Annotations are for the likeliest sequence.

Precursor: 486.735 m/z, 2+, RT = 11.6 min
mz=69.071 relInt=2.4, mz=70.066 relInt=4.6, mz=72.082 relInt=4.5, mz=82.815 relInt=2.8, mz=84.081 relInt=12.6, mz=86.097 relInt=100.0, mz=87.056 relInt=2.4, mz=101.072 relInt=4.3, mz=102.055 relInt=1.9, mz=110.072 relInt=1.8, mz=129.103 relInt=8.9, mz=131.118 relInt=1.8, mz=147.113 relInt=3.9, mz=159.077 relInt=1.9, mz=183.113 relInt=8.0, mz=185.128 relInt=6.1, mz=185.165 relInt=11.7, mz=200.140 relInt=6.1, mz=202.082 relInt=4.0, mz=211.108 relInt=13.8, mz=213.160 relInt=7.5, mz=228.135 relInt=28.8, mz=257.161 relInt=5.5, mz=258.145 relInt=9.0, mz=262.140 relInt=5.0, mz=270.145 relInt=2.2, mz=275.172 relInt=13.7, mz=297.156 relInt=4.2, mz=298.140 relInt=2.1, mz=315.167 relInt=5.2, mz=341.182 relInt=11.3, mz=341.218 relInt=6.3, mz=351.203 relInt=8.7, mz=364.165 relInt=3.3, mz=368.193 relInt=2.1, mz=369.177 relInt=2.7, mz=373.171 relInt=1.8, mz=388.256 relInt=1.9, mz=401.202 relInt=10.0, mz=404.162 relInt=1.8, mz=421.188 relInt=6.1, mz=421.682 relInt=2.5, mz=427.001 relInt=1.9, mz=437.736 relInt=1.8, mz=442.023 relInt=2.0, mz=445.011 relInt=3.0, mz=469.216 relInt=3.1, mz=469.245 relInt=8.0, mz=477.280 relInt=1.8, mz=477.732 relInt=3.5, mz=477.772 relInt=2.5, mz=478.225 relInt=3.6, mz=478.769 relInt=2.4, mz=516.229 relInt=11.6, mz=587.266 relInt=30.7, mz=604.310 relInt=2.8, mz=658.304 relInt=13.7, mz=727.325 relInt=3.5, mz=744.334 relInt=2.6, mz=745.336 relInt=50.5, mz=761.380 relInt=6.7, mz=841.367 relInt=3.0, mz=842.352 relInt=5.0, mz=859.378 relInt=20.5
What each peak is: 86.097 [immonium L/I]; 87.056 [immonium N]; 102.055 [immonium E]; 159.077 [internal-SA]; 185.128 [y1]; 200.140 [a2]; 202.082 [internal-NS]; 211.108 [b2-NH3]; 228.135 [b2]; 297.156 [b3-H2O]; 298.140 [b3-NH3]; 315.167 [b3]; 364.165 [y7-H2O(2+)]; 368.193 [b4-H2O]; 369.177 [b4-NH3]; 373.171 [y7(2+)]; 401.202 [y3]; 421.188 [y8-H2O(2+)]; 421.682 [y8-NH3(2+)]; 477.732 [precursor-H2O(2+)]; 478.225 [precursor-NH3(2+)]; 516.229 [y4]; 587.266 [y5]; 658.304 [y6]; 727.325 [y7-H2O]; 745.336 [y7]; 841.367 [y8-H2O]; 842.352 [y8-NH3]; 859.378 [y8]
Match: INSAADSER[Label:13C(6)15N(4)]
Assignment confidence: 99%
Modifications: a heavy SILAC label on R9 | Molecular formula: C31[13C]6H63N9[15N]4O17 | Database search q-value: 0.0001 | Source protein: Replication protein A 70 kDa DNA-binding subunit (RPA1, Q24492) | Location: 33-41 | Species: Drosophila melanogaster | Order not shown by the fragments: S7-E8

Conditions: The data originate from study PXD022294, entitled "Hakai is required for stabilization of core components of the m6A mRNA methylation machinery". organism=Drosophila melanogaster. Digest: trypsin. Tandem mass spectra were obtained on Q Exactive Plus by means of HCD fragmentation.